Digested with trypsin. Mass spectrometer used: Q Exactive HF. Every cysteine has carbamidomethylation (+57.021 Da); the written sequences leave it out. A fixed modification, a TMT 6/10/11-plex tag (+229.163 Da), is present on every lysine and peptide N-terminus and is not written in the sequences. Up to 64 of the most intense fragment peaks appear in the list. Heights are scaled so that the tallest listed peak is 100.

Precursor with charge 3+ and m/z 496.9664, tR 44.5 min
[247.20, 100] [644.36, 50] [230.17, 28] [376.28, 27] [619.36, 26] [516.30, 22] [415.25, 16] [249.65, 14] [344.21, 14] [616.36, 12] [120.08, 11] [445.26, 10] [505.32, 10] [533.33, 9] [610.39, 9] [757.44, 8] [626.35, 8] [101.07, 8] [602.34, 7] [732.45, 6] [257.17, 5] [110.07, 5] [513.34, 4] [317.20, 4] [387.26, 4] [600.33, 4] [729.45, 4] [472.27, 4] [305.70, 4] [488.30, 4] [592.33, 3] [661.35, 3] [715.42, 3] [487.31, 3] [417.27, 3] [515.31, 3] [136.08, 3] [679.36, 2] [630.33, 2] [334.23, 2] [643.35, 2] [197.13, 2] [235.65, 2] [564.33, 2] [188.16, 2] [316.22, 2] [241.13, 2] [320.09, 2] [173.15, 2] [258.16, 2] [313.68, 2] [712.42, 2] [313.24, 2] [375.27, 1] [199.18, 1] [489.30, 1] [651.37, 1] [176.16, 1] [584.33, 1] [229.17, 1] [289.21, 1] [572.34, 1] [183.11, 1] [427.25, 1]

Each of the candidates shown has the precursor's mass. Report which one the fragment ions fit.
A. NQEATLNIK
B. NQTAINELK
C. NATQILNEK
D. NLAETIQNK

C
The number of matched b and y ions is 3 for A, 6 for B, 9 for C and 2 for D.

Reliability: 0.99
What each peak is: 376.28 is y1+; 505.32 is y2+; 619.36 is y3+; 732.45 is y4+; 344.21 is b1+; 415.25 is b2+; 516.30 is b3+; 644.36 is b4+; 757.44 is b5+; 487.31 is y2-H2O+; 602.34 is y3-NH3+; 715.42 is y4-NH3+; 564.33 is y8-H2O++; 626.35 is b4-H2O+; 316.22 is a1+; 387.26 is a2+; 488.30 is a3+; 616.36 is a4+; 729.45 is a5+; 101.07 is immonium Q; 230.17 is whole tag